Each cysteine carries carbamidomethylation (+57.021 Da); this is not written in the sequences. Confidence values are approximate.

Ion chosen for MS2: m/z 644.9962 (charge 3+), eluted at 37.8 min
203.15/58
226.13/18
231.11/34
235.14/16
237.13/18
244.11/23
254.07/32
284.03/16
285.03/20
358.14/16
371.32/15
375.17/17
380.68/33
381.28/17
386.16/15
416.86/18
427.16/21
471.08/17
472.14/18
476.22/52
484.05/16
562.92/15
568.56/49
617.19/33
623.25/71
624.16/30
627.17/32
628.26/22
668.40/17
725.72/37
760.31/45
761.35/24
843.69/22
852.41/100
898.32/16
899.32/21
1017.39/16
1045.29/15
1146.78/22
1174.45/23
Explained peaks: 375.17 = y3+ +VTR, 476.22 = y4+ +T, 623.25 = y5+ +F, 760.31 = y6+ +H, 380.68 = y6++, 725.72 = y12++, 852.41 = y14++ +PR, 568.56 = y14+++, 231.11 = b2+ +TE, 898.32 = b8+, 1045.29 = b9+ +F, 358.14 = y3-NH3+, 203.15 = a2+, 484.05 = b4+ or y12+++, 624.16 = y5+ isotope, 761.35 = y6+ isotope
Top candidate: TEPRPPYGFQHFTVTR
Conf.: firm
Other candidates: nothing close
PTMs: none | Elemental formula: C89H129N25O24 | Error: +1.3 ppm | Bond coverage: 8 of 15 | Peptide ends: one end was not made by the enzyme

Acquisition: Organism: Bacillus subtilis subsp. subtilis NCIB 3610 = ATCC 6051 = DSM 10. Sample details: strain: NCIB 3610; material: pellicle biofilm cells; time: 32 h. The protease used was trypsin. Fragmentation was carried out by HCD. Fragment tolerance: 0.5 m/z.